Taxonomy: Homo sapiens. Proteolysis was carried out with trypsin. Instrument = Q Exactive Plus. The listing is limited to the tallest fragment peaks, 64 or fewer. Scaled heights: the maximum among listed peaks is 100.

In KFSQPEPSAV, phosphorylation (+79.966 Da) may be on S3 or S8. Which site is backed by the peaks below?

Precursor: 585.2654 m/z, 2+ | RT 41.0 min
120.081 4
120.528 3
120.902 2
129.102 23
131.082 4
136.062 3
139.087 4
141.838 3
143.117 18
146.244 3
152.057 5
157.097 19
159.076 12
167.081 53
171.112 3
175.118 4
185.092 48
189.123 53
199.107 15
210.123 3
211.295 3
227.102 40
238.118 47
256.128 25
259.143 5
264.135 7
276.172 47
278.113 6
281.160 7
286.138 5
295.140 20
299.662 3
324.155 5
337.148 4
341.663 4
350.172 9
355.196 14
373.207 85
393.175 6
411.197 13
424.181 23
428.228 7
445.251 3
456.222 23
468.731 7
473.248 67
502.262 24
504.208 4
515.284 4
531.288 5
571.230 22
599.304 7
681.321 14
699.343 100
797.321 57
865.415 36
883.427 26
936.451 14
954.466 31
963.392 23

The location is S3: KFS(+79.97)QPEPSAV. y4 at 373.207, b4 at 571.230 and b6 at 797.321 can be matched with the modification on S3, but not with it on S8.

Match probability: 0.99
Peak assignments: 699.343 b6-H3PO4 | 373.207 y4 | 473.248 b4-H3PO4 | 797.321 b6 | 189.123 y2 | 167.081 internal PS-H2O | 185.092 internal PS | 276.172 b2 | 238.118 internal PSA-H2O | 227.102 internal PE | 954.466 b9-H3PO4 | 883.427 b8-H3PO4 | 256.128 internal PSA | 963.392 b8-H2O | 571.230 b4 | 157.097 internal PS-CO | 199.107 internal PE-CO | 355.196 y4-H2O | 159.076 internal SA | 350.172 b6-H3PO4^2 | 599.304 y6 | 259.143 b2-NH3 | 324.155 internal PEP | 120.081 immonium F | 131.082 internal SA-CO | 171.112 y2-H2O